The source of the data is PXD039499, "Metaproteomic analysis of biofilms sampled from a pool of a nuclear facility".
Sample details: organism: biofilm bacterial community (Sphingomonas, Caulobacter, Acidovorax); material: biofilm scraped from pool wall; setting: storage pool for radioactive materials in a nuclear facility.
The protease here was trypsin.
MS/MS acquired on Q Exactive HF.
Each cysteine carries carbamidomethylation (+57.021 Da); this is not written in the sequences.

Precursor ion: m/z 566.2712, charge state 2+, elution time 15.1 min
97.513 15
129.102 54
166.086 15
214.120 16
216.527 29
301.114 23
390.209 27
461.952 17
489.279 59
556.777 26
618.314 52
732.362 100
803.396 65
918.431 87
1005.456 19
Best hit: GGVDANEVNTR (0.99)
Modifications: none
Theoretical neutral mass: 1130.5316 Da
Matched intensity: 71%
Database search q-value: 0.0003
Stretches of unproven order: G1-V3, N9-R11
Labelled peaks:
214.12: b3
301.11: int. DAN
390.21: y3
489.28: y4
618.31: y5
732.36: y6
803.40: y7
918.43: y8